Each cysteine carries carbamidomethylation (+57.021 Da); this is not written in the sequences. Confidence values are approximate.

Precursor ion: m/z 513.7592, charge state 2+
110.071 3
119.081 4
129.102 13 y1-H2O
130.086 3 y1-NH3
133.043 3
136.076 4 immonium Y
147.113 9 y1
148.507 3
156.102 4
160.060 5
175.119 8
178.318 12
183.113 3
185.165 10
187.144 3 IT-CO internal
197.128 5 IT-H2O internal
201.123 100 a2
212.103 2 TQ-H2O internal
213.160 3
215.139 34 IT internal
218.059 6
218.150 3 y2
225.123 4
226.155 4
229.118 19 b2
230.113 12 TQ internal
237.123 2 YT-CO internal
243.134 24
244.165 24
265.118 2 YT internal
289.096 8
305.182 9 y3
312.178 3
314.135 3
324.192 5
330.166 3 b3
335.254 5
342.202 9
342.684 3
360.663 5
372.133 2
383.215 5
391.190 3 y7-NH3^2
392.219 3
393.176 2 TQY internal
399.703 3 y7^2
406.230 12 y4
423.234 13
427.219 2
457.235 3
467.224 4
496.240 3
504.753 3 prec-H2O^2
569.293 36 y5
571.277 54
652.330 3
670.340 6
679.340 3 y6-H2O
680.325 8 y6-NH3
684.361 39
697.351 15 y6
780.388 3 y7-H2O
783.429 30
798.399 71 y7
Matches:
1. DITQYTSAK [high, 99%]
Molecular formula: C44H71N11O17
Calculated mass: 1025.5029 Da
Error: +0.9 ppm
Intensity explained: 54%
Observed mass: 1025.504 Da

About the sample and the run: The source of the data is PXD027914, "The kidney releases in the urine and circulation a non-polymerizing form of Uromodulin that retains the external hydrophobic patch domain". Protease used: trypsin. Fragmentation by HCD.